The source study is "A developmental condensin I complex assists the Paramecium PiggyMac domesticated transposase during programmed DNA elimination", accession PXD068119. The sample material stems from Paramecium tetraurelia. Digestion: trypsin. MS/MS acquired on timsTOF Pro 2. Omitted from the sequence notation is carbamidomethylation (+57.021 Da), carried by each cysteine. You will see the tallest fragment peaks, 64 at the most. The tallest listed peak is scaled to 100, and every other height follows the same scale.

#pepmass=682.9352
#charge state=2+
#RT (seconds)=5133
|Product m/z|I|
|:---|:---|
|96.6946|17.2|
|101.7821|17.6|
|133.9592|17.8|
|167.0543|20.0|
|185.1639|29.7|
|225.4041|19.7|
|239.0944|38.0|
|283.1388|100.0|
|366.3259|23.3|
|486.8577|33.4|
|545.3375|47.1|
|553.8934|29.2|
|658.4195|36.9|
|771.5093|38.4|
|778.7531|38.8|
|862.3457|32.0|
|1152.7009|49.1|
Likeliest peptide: IVPGQVLILLSGR - 0.90
PTMs: none
Calculated mass: 1363.8551 Da
Precursor mass error: +0.5 ppm
Share of listed intensity explained: 51%
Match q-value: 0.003
Observed mass: 1363.856 Da
Order not shown by the fragments: I1-V2, P3-V6, L9-R13
Matched peaks: 185.1639 (a2), 283.1388 (internal PGQ), 545.3375 (y5), 658.4195 (y6), 771.5093 (y7), 1152.7009 (y11)